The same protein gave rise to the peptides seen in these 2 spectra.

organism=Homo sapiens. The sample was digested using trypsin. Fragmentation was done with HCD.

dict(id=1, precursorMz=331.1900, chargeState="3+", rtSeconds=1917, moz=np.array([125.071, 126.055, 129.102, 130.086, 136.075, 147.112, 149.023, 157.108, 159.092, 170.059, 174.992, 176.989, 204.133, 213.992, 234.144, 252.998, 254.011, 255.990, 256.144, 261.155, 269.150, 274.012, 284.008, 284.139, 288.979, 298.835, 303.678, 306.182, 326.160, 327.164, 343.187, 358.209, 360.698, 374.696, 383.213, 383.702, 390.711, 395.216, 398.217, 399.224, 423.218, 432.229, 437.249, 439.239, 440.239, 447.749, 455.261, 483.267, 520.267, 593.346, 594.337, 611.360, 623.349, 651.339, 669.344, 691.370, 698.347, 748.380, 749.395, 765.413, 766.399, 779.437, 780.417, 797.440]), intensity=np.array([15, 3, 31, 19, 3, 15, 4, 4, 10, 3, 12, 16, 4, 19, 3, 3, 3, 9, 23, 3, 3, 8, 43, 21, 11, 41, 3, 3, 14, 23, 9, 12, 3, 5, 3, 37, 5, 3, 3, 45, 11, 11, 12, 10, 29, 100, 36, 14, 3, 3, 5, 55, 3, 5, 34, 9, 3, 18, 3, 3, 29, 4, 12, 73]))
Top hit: PPWRPPGGK
Probability correct: 0.90
Alternative assignments: none found
Fragment ions:
129.102 y1-H2O
130.086 y1-NH3
147.112 y1
159.092 imm. W
204.133 y2
256.144 internal PW-CO
261.155 y3
269.150 b4++
284.139 internal PW
298.835 y8+++
306.182 y6++
343.187 internal WR
358.209 y4
390.711 y7-NH3++
399.224 y7++
423.218 b8++
439.239 y8-NH3++
440.239 internal PWR
447.749 y8++
455.261 y5
520.267 b4-NH3
594.337 y6-NH3
611.360 y6
691.370 internal PWRPPG
780.417 y7-NH3
797.440 y7

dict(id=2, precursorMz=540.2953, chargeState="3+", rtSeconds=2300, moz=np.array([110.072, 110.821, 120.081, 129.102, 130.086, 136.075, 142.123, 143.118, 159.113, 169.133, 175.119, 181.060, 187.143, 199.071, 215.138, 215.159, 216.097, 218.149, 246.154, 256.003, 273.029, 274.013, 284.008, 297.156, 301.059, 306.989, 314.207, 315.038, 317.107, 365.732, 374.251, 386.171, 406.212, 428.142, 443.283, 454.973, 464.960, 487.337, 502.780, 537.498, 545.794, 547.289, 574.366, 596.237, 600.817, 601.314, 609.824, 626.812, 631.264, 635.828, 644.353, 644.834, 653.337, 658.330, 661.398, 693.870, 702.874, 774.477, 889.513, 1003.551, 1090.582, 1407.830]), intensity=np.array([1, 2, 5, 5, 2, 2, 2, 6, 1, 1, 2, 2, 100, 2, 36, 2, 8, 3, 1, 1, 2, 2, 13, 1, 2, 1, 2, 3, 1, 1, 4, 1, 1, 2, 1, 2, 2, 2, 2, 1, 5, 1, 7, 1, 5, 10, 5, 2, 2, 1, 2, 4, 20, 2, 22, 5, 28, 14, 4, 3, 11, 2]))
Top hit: TLVSQSNDLSSLRAK
Probability correct: 0.99
Alternative assignments: none found
Fragment ions:
129.102 y1-H2O
130.086 y1-NH3
187.143 a2
215.138 b2
216.097 internal SQ
218.149 y2
314.207 b3
317.107 internal SND
374.251 y3
487.337 y4
545.794 y10++
574.366 y5
600.817 y11-H2O++
601.314 y11-NH3++
609.824 y11++
653.337 y12++
661.398 y6
693.870 y13-H2O++
702.874 y13++
774.477 y7
889.513 y8
1003.551 y9
1090.582 y10

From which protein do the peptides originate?
Sperm acrosome-associated protein 9 (SPACA9, Q96E40).

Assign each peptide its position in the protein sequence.
TLVSQSNDLSSLRAK (102-116), PPWRPPGGK (213-221).

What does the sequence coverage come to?
Sequence coverage is 11% (24 of 222 residues).